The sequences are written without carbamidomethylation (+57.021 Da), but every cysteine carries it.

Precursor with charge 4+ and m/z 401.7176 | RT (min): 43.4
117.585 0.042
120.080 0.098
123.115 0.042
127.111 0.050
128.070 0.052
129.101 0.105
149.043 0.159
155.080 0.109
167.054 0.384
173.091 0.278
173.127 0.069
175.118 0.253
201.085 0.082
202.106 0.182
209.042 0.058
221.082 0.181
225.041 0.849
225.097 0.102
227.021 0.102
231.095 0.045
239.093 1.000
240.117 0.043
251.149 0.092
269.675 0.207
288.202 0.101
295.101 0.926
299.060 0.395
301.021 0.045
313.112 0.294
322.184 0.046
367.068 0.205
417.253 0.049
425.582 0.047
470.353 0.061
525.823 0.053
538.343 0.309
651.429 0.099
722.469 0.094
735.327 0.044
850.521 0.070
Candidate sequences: {"AEESHSLQALHILR": "very high, 99%"}
Mods: none
Calculated monoisotopic mass: 1602.8478 Da
Precursor mass error: -4.1 ppm
Neutral mass: 1602.841 Da
Explained peaks: 173.091 (a2); 175.118 (y1); 201.085 (b2); 269.675 (y4²⁺); 288.202 (y2); 322.184 (internal ALH); 417.253 (y7-NH3²⁺); 425.582 (y11³⁺); 525.823 (y9²⁺); 538.343 (y4); 651.429 (y5); 722.469 (y6); 850.521 (y7)

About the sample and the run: Source species: Nitrospira moscoviensis. Recorded for this sample: run type: fraction series; strain: M-1; genome: NZ_CP011801.1; material: cells; medium: NOB mineral salts medium with nitrite; setting: membrane bioreactor, steady state; extract: soluble protein fraction, high pH reversed-phase fractionated; fraction: high pH fraction 5. Digest: trypsin. Instrument for these spectra: Q Exactive.